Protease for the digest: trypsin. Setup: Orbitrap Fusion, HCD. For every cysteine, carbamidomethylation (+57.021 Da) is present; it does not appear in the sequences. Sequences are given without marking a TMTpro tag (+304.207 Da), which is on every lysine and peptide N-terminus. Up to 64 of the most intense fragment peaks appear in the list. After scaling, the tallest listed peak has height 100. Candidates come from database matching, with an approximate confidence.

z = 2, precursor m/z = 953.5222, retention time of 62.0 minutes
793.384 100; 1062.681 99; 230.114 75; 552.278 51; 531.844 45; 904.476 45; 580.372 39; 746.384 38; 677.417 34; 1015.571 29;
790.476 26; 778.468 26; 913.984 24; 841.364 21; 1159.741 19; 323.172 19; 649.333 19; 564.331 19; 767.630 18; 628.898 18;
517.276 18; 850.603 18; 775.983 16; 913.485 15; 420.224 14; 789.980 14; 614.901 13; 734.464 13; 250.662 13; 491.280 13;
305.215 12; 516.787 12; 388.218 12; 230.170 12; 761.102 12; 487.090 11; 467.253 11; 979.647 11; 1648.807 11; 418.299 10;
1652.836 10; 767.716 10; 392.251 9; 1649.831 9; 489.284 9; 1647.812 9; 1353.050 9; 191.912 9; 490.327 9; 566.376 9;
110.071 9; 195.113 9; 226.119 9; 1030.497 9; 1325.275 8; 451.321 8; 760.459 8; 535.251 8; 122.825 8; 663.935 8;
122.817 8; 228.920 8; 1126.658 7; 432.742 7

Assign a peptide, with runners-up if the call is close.
#1 LKET[Phospho]PPPPQPN [99%]

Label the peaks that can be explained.
  230.114 y2
  552.278 y5
  649.333 y6
  746.384 y7
  418.299 b1
  850.603 b2
  979.647 b3
  535.251 y5-17
  1062.681 b4-98
  1159.741 b5-98
  580.372 b5-98^2
  628.898 b6-98^2
  789.980 b9-98^2
  323.172 int(PPQ)
  420.224 int(PPPQ)
  517.276 int(PPPPQ)
  305.215 whole tag

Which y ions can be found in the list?
y2, y5, y6 and y7.

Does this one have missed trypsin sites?
Total missed: 1 (after K2).

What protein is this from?
Ras-related protein Rab-3C (Rab3c, P62823), residues 214 to 224.